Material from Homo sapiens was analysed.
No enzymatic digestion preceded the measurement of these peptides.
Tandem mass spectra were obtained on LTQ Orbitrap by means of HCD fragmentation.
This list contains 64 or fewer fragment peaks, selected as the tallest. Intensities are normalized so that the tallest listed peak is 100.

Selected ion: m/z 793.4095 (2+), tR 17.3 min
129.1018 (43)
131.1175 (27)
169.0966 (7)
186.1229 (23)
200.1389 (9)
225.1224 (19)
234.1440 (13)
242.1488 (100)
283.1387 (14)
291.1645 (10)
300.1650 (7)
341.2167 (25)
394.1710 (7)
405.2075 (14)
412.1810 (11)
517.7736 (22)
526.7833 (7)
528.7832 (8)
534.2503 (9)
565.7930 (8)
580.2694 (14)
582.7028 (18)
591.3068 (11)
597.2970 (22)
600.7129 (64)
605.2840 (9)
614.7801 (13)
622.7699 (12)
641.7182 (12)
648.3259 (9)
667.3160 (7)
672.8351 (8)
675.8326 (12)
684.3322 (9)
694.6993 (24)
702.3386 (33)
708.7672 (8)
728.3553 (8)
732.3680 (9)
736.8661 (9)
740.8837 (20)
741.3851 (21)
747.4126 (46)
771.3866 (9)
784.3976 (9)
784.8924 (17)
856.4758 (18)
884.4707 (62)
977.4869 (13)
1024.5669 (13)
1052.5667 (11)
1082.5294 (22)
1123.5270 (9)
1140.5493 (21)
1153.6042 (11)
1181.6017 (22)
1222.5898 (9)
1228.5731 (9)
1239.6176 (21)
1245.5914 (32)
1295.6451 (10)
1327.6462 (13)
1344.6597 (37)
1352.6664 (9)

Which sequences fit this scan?
IQVYSRHPAENGKS - 99%

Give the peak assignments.
- 169.0966: internal PA
- 186.1229: internal GK
- 225.1224: b2-NH3
- 234.1440: y2
- 242.1488: b2
- 291.1645: y3
- 300.1650: internal NGK
- 341.2167: b3
- 405.2075: y4
- 412.1810: internal PAEN
- 517.7736: b9-H2O^2
- 526.7833: b9^2
- 534.2503: y5
- 591.3068: b5
- 597.2970: internal PAENGK
- 605.2840: y6
- 648.3259: b11^2
- 672.8351: y12^2
- 684.3322: y7-H2O
- 702.3386: y7
- 728.3553: y13-NH3^2
- 732.3680: b13-NH3^2
- 736.8661: y13^2
- 740.8837: b13^2
- 741.3851: b13^2 M+1
- 747.4126: b6
- 784.3976: p-H2O^2
- 784.8924: p-NH3^2
- 856.4758: a7
- 884.4707: b7
- 977.4869: y9-H2O
- 1024.5669: a9
- 1052.5667: b9
- 1082.5294: y10
- 1153.6042: a10
- 1181.6017: b10
- 1228.5731: y11-NH3
- 1245.5914: y11
- 1295.6451: b11
- 1344.6597: y12
- 1352.6664: b12

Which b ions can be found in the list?
b2, b3, b5, b6, b7, b9, b10, b11, b12 and b13.

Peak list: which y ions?
y2, y3, y4, y5, y6, y7, y10, y11, y12 and y13.

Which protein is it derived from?
Beta-2-microglobulin (B2M, P61769), residues 27 to 40.

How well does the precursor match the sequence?
We calculate m/z 793.4077, so the error is +2.3 ppm.